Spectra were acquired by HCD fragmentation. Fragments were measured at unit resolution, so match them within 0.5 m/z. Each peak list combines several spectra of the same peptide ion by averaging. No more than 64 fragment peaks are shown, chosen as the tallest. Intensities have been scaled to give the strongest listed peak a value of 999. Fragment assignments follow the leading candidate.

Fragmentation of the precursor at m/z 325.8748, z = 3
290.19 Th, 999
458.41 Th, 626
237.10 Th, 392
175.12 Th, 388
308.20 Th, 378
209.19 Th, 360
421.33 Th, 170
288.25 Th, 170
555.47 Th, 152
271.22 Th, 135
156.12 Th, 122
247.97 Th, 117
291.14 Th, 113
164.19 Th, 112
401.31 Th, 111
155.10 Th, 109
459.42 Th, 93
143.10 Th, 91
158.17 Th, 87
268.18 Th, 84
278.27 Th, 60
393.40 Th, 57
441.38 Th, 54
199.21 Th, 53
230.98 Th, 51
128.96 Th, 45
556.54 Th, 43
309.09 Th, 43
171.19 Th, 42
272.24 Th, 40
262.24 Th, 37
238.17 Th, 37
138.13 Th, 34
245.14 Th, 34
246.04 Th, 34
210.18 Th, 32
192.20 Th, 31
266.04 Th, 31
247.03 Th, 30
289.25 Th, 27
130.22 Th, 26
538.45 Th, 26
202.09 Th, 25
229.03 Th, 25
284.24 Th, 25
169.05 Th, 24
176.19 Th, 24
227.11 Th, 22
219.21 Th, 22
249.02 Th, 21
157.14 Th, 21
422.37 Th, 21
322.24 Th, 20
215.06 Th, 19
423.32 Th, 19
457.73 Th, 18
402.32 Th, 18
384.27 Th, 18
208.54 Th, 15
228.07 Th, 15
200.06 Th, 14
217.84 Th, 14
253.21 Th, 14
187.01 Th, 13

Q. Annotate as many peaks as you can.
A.
  175.12 y1
  288.25 y2
  401.31 y3
  458.41 y4
  555.47 y5
  278.27 y5^2
  237.10 b2
  308.20 b3
  421.33 b4
  158.17 y1-17
  271.22 y2-17
  290.19 b3-18
  209.19 a2
  402.32 y3+i
  422.37 b4+i
  459.42 y4+i
  556.54 y5+i

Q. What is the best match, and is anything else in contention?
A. HVALPGLIR, confident, 99%

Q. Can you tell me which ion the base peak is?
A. The peak at m/z 290.19 is the ion b3-18, which here means the first 3 residues (HVA), charge 1+ after loss of water.

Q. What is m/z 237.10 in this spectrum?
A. m/z 237.10 corresponds to b2, i.e. the first 2 residues (HV), charge 1+.